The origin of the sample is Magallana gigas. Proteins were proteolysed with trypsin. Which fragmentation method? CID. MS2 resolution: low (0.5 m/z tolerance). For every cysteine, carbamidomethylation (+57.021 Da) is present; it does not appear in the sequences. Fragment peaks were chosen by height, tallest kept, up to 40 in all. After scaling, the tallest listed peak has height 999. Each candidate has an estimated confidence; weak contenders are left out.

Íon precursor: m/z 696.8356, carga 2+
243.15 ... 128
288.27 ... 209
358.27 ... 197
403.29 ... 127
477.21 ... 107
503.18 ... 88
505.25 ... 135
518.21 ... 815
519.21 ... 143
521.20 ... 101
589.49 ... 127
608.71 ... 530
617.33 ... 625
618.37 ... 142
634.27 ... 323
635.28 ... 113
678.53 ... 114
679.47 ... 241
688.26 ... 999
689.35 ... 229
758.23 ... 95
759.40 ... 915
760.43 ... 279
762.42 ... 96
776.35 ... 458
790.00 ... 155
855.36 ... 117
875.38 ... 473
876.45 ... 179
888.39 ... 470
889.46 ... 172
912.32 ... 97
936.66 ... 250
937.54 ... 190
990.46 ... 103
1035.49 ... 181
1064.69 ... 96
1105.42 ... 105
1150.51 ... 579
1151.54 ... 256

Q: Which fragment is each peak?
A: 288.27 = y2 +IR, 403.29 = y3 +D, 518.21 = y4 +D, 617.33 = y5 +V, 759.40 = y7 +AA, 888.39 = y8 +E, 1035.49 = y9 +F, 1150.51 = y10 +D, 243.15 = b2 +IE, 358.27 = b3 +D, 505.25 = b4 +F, 634.27 = b5 +E, 776.35 = b7 +AA, 875.38 = b8 +V, 990.46 = b9 +D, 1105.42 = b10 +D, 477.21 = a4, 519.21 = y4 isotope, 618.37 = y5 isotope, 635.28 = b5 isotope, 760.43 = y7 isotope, 876.45 = b8 isotope, 889.46 = y8 isotope, 1151.54 = y10 isotope

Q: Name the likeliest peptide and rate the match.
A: IEDFEAAVDDIR - firm